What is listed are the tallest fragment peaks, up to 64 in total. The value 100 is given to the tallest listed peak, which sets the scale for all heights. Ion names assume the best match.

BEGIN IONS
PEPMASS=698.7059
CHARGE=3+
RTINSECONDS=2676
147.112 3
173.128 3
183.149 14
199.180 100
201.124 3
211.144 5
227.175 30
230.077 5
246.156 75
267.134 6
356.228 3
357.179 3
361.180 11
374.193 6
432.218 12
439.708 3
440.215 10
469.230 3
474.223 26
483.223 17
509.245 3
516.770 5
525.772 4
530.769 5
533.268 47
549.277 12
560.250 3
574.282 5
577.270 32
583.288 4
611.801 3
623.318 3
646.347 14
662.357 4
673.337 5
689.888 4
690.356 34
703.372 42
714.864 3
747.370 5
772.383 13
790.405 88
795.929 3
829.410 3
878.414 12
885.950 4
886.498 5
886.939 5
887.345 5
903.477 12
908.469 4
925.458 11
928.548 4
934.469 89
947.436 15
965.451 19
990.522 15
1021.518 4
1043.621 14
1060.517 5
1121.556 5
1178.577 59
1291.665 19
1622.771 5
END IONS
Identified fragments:
mz,ion
173.128,internal SI-CO
183.149,internal IP-CO
199.180,a2
201.124,internal SI
211.144,internal IP
227.175,b2
230.077,internal DN
246.156,y2
267.134,y5++
361.180,y3
432.218,y4
440.215,internal PLDN
533.268,y5
577.270,internal PLDNH
623.318,y18+++
646.347,y6
690.356,internal PLDNHI
703.372,y7
714.864,y14++
772.383,y8-H2O
790.405,y8
829.410,y16++
885.950,y17++
903.477,y9
925.458,y18-H2O++
934.469,y18++
990.522,y10
1121.556,y11
1178.577,y12
1291.665,y13
What it could be:
1. IIPLDNHIGMSISGLTADAR	99%
Modified residues: none
Formula: C90H152N26O29S
Share of listed intensity explained: 77%
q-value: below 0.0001
Protein: Proteasome subunit alpha type (NEZAVI_LOCUS12332, A0A9P0HLQ6)
Protein positions: 63-82
Taxon: Nezara viridula
Observed mass: 2093.096 Da
Residues the ladder does not order: D5-N6, A19-R20

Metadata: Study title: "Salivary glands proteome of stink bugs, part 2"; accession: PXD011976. The specimen is from Nezara viridula. The sample: material: salivary glands; sex and stage: mature female; extract: soluble protein extract, trypsin digest. Enzyme used for proteolysis: trypsin. These spectra were measured on Q Exactive Plus.